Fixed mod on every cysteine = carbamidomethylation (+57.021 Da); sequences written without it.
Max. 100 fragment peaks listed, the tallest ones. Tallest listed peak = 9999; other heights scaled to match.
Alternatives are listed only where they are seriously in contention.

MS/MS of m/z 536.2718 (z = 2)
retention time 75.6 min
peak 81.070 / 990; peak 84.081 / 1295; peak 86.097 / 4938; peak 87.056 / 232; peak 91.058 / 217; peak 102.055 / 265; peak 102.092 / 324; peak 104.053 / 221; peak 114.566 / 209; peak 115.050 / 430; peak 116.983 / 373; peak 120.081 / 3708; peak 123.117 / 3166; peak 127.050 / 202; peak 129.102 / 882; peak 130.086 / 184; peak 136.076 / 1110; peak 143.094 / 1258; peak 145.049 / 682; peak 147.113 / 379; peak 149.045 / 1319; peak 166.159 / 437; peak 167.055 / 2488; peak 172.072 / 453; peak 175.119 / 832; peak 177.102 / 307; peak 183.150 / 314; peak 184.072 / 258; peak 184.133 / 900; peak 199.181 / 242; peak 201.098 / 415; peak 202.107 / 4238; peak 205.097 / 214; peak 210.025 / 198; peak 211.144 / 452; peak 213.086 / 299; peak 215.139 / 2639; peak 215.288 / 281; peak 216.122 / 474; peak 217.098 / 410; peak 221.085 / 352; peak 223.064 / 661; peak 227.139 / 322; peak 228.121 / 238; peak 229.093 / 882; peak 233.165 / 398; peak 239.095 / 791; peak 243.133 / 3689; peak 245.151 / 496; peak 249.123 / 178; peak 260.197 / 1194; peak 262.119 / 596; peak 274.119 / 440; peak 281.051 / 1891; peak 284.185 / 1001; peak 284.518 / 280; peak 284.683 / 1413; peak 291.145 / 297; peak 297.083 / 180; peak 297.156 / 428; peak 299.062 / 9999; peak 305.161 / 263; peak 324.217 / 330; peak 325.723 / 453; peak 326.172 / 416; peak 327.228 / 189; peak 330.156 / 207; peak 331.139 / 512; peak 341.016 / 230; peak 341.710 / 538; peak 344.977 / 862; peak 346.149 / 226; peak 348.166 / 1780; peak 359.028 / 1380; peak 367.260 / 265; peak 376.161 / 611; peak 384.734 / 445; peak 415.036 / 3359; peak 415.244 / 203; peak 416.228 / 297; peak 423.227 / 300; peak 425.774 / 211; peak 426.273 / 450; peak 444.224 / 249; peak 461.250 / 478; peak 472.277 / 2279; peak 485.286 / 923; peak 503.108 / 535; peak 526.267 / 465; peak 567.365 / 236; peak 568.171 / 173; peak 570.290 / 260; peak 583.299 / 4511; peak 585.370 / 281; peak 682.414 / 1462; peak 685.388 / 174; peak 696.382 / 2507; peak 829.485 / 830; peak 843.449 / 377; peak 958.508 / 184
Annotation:
- y1+, 175.119
- y5+, 583.299
- y6+, 696.382
- y7+, 843.449
- b2+, 115.050
- b3+, 172.072
- b4+, 229.093
- b5+, 376.161
- y2-NH3+, 305.161
- a2+, 87.056
- a4+, 201.098
- a5+, 348.166
- internal GGF, 262.119
- imm(L/I), 86.097
- imm(F), 120.081
Ranked matches:
  GGGGFLGGFFR - 0.99
Molecular formula: C51H70N14O12
Precursor mass error: -0.7 ppm
Matched intensity: 24%
Cleavages seen: 6 of 10
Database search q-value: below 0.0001
From protein: Trehalose 6-phosphate synthase, family GT20 / Trehalose 6-phosphate phosphatase (TPS, D7FL73)
Observed mass: 1070.529 Da
Order taken from the database: G7-F10

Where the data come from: The sample under study is from Ectocarpus siliculosus. The sample: strain: Ec32; material: histones from isolated nuclei; extract: acid-extracted histones, SDS-PAGE gel band, protease digest. Digest: trypsin. Mass spectrometer: Q Exactive HF-X. Fragmentation method: HCD.